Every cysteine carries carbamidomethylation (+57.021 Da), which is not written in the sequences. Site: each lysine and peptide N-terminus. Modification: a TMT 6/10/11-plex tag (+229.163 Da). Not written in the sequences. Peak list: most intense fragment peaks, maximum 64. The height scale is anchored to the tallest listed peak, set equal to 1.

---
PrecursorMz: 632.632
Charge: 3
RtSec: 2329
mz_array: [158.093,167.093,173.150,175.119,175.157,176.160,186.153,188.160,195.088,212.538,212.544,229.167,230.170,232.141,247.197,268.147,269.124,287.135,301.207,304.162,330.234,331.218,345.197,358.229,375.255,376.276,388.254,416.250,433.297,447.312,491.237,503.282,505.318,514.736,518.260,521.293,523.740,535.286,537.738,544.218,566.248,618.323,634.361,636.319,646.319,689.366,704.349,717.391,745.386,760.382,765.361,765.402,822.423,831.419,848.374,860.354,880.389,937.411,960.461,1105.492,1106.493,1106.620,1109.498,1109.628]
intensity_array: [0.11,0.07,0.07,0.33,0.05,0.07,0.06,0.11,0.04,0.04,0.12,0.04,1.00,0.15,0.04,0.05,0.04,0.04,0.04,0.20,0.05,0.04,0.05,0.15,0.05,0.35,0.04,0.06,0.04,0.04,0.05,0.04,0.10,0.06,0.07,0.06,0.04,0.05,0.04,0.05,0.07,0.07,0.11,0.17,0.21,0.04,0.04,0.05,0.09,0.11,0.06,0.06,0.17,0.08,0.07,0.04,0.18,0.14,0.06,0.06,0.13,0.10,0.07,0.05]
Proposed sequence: QYDEDGHGMEEK
Assignment confidence: 99%
Modifications: only the fixed ones; Calculated mass: 1894.8773 Da; Observed mass: 1894.874 Da; Residues the ladder does not order: none
Peaks accounted for: y1 (376.276), y2 (505.318), y3 (634.361), y4 (765.402), y5 (822.423), b1 (358.229), b2 (521.293), b3 (636.319), b4 (765.361), b5 (880.389), b6 (937.411), b7++ (537.738), b8++ (566.248), b2-H2O (503.282), a1 (330.234), cleaved tag (230.170)

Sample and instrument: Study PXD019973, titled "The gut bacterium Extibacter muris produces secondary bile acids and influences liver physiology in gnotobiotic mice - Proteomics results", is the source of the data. Sample: Mus musculus. Conditions of this sample: material: liver. Digestion: trypsin. Mass spectrometer used: Q Exactive HF.